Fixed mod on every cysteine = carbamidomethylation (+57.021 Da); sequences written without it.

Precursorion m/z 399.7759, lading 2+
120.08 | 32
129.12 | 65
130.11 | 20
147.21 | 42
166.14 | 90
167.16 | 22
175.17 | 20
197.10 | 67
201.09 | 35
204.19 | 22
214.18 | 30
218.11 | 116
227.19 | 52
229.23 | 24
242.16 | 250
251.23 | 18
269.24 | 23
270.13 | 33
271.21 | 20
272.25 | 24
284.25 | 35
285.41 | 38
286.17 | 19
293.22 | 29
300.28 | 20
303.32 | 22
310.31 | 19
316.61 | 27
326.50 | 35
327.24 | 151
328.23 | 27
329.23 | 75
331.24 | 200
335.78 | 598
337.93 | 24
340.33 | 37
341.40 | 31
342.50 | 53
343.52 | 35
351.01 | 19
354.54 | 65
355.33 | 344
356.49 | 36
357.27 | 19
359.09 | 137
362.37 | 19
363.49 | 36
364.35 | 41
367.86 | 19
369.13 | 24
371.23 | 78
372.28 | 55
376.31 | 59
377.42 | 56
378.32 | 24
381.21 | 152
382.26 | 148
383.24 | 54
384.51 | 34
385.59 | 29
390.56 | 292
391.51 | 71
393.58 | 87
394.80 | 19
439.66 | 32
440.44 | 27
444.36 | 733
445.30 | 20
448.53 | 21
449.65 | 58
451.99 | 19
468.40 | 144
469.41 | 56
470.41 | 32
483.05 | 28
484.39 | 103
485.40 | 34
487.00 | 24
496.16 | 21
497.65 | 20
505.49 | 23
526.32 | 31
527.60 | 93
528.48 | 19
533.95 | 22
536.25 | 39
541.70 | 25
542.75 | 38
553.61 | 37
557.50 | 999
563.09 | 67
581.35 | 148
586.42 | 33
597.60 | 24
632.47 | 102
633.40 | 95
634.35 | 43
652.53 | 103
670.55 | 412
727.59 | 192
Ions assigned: [(147.21, "y(1) +K"), (218.11, "y(2) +A"), (331.24, "y(3) +L"), (444.36, "y(4) +L"), (557.50, "y(5) +L"), (670.55, "y(6) +I"), (335.78, "y(6)^2+"), (242.16, "b(2) +QI"), (355.33, "b(3) +L"), (468.40, "b(4) +L"), (581.35, "b(5) +L"), (652.53, "b(6) +A"), (129.12, "y(1)-H2O"), (214.18, "a(2)"), (327.24, "a(3)"), (356.49, "b(3) isotope"), (445.30, "y(4) isotope"), (469.41, "b(4) isotope")]
Matches:
1. QILLLAK: 99%
Modified residues: none
Precursor mass error: -0.3 ppm
Cleavages seen: 6 of 6
Protein match: Uncharacterized protein YddM (yddM, P96650)
Protein positions: 237-243
Residues whose order the peaks leave open: none

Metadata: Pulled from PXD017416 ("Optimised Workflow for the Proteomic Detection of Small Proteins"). Species: Bacillus subtilis subsp. subtilis str. 168. Sample conditions: strain: 168 trp+; material: cells; extract: trypsin digest; method: LTQ Orbitrap Elite, CID. Cleavage enzyme: trypsin. For these spectra the fragmentation method was CID. Fragment masses are of low resolution, good to about 0.5 m/z.